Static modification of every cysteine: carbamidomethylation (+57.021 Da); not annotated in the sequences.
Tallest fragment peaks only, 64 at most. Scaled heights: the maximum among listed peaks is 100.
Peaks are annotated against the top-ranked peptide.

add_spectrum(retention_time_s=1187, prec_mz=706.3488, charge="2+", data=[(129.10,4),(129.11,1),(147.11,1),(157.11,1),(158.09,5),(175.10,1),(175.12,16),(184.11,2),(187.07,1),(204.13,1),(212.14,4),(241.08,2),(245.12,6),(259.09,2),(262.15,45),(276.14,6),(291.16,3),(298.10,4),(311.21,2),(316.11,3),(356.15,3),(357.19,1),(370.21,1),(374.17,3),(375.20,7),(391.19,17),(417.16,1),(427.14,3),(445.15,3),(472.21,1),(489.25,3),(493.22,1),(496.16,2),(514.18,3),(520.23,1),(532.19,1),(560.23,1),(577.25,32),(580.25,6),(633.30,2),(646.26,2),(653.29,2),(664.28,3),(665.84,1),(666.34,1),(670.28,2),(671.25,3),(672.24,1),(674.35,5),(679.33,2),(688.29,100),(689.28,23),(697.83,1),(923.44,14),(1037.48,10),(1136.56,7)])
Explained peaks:
ion	m/z
y1-H2O	129.10
y1	147.11
y2	204.13
b2-CH4SO	212.14
b2	276.14
y3	291.16
b3-CH4SO	311.21
b3-H2O	357.19
b3	375.20
b4-NH3	472.21
b4	489.25
y5	493.22
y6	580.25
b12 2+	633.30
precursor-CH4SO 2+	674.35
y7	679.33
precursor-NH3 2+	697.83
y9	923.44
y10	1037.48
y11	1136.56
Peptide matches:
* M[Oxidation]KVNPFVSSDSGK: 99%
Molecular formula: C60H98N16O21S
Mass error: +1.2 ppm
Backbone bonds with an ion: 9 of 12
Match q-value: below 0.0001
Source protein: Large ribosomal subunit protein uL24 (rpl-26, Q19869)
Species: Caenorhabditis elegans
Residues the ladder does not order: M1-K2, P5-F6, S9-D10

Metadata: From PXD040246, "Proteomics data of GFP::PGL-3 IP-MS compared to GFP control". Organism of origin: Caenorhabditis elegans. Recorded for this sample: material: embryos; treatment: heat stress (26 °C); extract: GFP-Trap immunoprecipitation. Protease: trypsin. Acquisition details: instrument Orbitrap Exploris 480, fragmentation HCD.